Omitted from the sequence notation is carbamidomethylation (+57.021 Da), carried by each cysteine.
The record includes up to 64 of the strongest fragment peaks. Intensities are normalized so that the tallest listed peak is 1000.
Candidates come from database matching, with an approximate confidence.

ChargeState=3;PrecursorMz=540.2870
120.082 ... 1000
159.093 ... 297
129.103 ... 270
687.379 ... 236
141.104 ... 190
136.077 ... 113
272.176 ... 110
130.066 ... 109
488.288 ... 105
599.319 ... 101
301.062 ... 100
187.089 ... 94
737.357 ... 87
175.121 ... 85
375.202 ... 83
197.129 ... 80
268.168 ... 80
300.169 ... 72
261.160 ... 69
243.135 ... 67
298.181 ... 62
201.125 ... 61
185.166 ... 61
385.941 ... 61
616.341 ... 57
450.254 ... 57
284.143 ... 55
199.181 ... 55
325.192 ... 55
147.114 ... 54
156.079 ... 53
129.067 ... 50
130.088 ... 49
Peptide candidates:
1) IWIADWFAQLNNK	99%
Modifications: none
Elemental formula: C78H111N19O19
Calculated monoisotopic mass: 1617.8304 Da
Explained intensity: 61%
Cleavages seen: 8 of 12
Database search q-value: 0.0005
Marked peaks: 120.082: immonium F, 129.103: y1-H2O, 130.088: y1-NH3, 147.114: y1, 159.093: immonium W, 261.160: y2, 272.176: a2, 300.169: b2, 375.202: y3, 488.288: y4, 599.319: b5, 616.341: y5, 687.379: y6

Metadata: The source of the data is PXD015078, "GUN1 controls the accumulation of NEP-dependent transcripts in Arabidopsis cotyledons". The specimen is from Arabidopsis thaliana. The sample: strain: Col-0; genotype: wild type; material: seedlings (cotyledons); treatment: lincomycin; time: 6 days after sowing; extract: soluble protein fraction. Protease for the digest: trypsin. Measurements were performed with Q Exactive as the instrument.